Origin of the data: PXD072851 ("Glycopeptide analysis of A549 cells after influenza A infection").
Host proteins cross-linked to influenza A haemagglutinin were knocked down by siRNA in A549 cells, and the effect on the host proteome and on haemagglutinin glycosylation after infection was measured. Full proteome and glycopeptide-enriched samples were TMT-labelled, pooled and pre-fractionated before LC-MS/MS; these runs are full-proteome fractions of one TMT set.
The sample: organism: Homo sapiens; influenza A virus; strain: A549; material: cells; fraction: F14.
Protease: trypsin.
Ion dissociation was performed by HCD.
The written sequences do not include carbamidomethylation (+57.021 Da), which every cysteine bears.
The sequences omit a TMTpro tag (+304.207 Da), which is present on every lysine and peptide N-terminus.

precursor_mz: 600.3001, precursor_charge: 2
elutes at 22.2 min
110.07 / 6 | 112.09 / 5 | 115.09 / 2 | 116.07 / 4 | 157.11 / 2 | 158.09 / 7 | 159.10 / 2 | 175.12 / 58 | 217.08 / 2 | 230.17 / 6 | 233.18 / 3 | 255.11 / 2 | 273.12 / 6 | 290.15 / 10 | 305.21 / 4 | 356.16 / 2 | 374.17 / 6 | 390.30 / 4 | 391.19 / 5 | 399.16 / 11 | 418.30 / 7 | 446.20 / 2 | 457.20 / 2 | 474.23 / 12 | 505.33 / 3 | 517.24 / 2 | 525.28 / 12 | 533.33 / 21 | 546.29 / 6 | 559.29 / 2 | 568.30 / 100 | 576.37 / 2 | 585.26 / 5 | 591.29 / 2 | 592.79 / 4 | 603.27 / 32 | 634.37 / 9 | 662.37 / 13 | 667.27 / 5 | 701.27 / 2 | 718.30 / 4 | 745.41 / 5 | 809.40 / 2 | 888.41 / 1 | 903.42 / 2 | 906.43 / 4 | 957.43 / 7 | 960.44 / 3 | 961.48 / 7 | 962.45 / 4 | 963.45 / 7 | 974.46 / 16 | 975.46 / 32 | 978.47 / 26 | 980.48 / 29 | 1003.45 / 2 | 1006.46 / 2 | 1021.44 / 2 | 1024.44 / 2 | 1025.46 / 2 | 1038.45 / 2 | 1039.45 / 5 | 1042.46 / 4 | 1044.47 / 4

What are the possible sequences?
  LDEM[Oxidation]TDR (firm, 99%)

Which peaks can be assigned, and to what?
y1 at 175.12; y2 at 290.15; y3 at 391.19; y5 at 667.27; b1 at 418.30; b2 at 533.33; b3 at 662.37; b4 at 809.40; y1-H2O at 157.11; y1-NH3 at 158.09; y2-NH3 at 273.12; y3-NH3 at 374.17; y4-CH4SO at 474.23; y5-CH4SO at 603.27; y6-CH4SO at 718.30; b4-CH4SO at 745.41; b6-CH4SO at 961.48; a1 at 390.30; a2 at 505.33; a3 at 634.37; prec-CH4SO++ at 568.30; prec-H2O++ at 591.29; imm(R-NH3) at 112.09; intact tag at 305.21

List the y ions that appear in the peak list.
y1, y2, y3 and y5.

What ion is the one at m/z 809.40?
The ion b4 accounts for m/z 809.40: the first 4 residues (LDEM), charge 1+.